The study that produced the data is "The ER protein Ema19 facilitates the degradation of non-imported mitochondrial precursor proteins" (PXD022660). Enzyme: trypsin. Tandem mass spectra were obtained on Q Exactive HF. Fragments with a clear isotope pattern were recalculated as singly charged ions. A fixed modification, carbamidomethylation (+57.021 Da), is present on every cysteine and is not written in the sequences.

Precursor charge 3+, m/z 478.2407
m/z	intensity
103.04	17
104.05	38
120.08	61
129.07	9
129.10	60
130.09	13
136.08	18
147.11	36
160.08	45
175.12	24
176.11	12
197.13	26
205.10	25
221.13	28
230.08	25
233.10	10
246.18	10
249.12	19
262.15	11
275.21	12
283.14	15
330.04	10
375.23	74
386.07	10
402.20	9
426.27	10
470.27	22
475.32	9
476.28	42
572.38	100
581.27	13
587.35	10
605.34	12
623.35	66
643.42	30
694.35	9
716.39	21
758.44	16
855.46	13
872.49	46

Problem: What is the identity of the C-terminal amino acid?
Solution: Lysine, K.

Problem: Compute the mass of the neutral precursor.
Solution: The neutral mass is 1431.700 Da, from (m/z − 1.00728) × 3.

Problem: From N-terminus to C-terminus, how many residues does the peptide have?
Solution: The peptide has 14 residues.

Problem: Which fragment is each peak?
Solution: immonium M 104.05; y1-H2O 129.10; y1-NH3 130.09; y1 147.11; a2 205.10; internal GDG 230.08; b2 233.10; y2 275.21; internal PSLK 426.27; y4 475.32; y5 572.38; y6 643.42; y7 758.44; y8-NH3 855.46; y8 872.49

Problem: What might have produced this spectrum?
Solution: MTGDGVNDAPSLKK (firm, 99%)

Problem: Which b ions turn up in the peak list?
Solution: b2.

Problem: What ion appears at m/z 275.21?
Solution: It is y2 at m/z 275.21: the last 2 residues (KK), charge 1+.

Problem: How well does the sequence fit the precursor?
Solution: The m/z should be 478.2415 in theory, so the error is -1.7 ppm.